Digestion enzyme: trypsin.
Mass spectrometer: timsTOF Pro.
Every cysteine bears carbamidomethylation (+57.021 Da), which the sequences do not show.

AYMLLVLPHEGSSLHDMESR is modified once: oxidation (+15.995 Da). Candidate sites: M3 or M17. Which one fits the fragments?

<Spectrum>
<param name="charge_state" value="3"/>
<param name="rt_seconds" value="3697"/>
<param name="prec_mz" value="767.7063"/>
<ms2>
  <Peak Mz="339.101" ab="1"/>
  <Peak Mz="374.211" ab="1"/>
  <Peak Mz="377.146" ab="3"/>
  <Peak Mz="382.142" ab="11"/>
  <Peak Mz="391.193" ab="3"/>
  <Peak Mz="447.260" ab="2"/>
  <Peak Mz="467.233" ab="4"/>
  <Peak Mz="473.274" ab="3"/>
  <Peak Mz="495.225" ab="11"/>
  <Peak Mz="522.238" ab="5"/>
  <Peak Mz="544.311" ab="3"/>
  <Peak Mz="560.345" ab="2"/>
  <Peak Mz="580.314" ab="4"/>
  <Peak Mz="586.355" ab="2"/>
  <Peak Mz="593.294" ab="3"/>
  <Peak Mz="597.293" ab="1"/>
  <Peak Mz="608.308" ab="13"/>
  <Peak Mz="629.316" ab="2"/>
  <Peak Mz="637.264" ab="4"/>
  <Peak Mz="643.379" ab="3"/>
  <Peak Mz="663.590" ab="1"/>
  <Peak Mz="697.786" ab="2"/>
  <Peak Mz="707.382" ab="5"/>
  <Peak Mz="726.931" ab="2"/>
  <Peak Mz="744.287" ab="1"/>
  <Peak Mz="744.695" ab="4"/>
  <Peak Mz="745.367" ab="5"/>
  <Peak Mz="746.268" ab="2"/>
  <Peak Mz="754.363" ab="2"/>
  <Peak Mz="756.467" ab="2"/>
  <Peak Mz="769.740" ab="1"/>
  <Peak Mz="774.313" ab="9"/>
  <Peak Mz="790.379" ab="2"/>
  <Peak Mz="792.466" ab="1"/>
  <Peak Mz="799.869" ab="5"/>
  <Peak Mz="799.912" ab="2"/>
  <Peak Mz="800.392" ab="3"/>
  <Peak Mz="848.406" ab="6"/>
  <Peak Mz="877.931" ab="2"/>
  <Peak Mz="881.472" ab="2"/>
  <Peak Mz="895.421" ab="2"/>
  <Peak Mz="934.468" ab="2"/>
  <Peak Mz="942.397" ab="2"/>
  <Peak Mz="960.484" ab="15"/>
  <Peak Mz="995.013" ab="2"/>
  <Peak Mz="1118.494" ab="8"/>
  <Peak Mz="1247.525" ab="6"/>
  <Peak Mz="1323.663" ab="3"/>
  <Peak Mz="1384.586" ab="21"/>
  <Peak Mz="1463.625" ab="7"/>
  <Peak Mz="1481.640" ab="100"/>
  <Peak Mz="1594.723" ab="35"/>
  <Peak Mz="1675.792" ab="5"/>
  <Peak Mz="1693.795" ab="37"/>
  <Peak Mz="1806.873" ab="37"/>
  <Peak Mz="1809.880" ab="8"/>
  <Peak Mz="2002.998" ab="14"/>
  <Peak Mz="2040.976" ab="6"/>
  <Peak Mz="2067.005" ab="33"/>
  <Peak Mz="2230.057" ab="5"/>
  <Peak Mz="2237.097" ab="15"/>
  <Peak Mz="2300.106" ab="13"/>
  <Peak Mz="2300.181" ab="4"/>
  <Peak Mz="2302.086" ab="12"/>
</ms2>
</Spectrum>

y13 at 1481.640, y15 at 1693.795 and y16 at 1806.873 will fit M3 but will not fit M17. With the modification at M3, the peptide reads AYM[Oxidation]LLVLPHEGSSLHDMESR.

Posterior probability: 0.99
Ions assigned:
* 1481.640 = y13
* 1693.795 = y15
* 1806.873 = y16
* 1594.723 = y14
* 2067.005 = y18
* 1384.586 = y12
* 960.484 = y17(2+)
* 2002.998 = y18-64
* 608.308 = b5
* 382.142 = b3
* 495.225 = b4
* 774.313 = y6
* 1118.494 = y10
* 1463.625 = y13-18
* 1247.525 = y11
* 2230.057 = y19
* 707.382 = b6
* 1675.792 = y15-18
* 522.238 = y4
* 637.264 = y5
* 580.314 = a5
* 467.233 = a4
* 391.193 = y3
* 544.311 = b5-64
* 643.379 = b6-64
* 895.421 = y16-17(2+)
* 756.467 = b7-64
* 374.211 = M[Oxidation]LL internal